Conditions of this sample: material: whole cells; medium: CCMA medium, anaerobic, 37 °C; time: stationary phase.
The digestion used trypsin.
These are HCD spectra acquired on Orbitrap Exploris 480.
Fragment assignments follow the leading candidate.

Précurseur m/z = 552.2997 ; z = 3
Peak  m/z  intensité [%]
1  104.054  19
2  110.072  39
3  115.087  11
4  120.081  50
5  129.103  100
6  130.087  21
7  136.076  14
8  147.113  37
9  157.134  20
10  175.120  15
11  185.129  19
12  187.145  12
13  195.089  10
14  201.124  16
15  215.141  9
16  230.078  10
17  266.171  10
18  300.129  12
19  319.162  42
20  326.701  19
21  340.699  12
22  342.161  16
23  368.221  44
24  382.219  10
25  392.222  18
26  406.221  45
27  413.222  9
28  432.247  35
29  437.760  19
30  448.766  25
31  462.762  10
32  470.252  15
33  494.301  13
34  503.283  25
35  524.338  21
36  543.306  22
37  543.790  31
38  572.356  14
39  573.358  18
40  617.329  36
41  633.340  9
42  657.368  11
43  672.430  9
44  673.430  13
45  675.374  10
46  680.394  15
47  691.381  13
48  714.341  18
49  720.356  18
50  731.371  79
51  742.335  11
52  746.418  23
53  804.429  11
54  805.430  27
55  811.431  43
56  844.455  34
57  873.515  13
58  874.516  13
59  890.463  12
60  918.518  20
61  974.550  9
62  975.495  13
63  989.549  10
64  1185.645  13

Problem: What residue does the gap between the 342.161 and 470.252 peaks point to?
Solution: It works out to 128.091, which fits lysine (K) (residue mass 128.095).

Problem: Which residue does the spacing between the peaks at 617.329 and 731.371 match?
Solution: The peaks are 114.042 apart, matching asparagine (N) with residue mass 114.043.

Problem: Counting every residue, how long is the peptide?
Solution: Its length is 15 residues.

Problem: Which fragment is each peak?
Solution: 104.054: imm M; 110.072: imm H; 120.081: imm F; 129.103: y1-H2O; 130.087: y1-NH3; 147.113: y1; 157.134: internal AI-CO; 185.129: internal AI; 195.089: internal GH; 300.129: internal NNA; 319.162: y3; 340.699: b6^2; 342.161: b3; 406.221: b7^2; 432.247: y4; 462.762: b8^2; 470.252: b4; 503.283: y5; 617.329: y6; 657.368: y12^2; 680.394: b6; 714.341: y7-NH3; 731.371: y7; 811.431: b7; 844.455: y8; 975.495: y9; 1185.645: y11

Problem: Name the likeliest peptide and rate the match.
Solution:
1. FGHKPLMINNAIGDK - 99%

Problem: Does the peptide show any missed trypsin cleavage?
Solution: No site was missed.